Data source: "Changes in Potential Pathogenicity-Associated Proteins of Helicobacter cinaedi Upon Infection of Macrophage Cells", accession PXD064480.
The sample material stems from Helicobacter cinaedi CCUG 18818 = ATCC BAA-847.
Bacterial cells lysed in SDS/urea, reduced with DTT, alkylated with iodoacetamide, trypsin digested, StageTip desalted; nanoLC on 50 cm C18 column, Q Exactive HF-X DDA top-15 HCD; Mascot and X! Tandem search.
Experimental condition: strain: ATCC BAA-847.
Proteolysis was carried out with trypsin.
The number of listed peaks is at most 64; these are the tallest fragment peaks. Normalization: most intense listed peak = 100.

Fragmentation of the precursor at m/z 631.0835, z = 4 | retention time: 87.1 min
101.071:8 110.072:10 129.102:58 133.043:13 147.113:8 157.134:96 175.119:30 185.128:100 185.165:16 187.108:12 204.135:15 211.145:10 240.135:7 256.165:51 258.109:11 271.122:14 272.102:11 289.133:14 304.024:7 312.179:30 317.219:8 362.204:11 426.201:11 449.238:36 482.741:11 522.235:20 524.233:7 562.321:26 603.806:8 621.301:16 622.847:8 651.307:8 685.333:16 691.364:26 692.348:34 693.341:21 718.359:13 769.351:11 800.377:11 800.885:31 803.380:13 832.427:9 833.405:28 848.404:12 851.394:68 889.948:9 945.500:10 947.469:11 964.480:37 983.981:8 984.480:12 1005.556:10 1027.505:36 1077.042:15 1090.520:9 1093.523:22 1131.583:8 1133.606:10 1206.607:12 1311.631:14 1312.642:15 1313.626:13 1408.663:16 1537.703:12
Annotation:
immonium H: 110.07
immonium C(cam): 133.04
a2: 157.13
y1: 175.12
b2: 185.13
internal VS: 187.11
b3: 256.17
y2: 312.18
y6^2: 426.20
y3: 449.24
y7^2: 482.74
y4: 562.32
y9^2: 603.81
y17^3: 685.33
y5: 691.36
y18^3: 718.36
y12^2: 769.35
y13^2: 833.41
y6: 851.39
y14^2: 889.95
y7: 964.48
y16^2: 983.98
y16^2 iso1: 984.48
y17^2: 1027.51
y18^2: 1077.04
y8: 1093.52
y9: 1206.61
y11: 1408.66
y12: 1537.70
Leading candidate: IAALVSSTLKESDIEIC[Carbamidomethyl]EIHHR
Estimated confidence: 0.99
Lower-ranked matches: none
PTMs: carbamidomethylation on C17 | Chemical formula: C108H181N31O36S | Calculated mass: 2520.3006 Da | Precursor mass error: +1.7 ppm | Matched intensity: 61% | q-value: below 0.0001 | Source protein: 4-hydroxy-tetrahydrodipicolinate reductase (dapB, A0AAI8MNQ4) | Protein positions: 125-146 | Organism: Helicobacter cinaedi | Order not shown by the fragments: I1-A2, S7-T8, S12-D13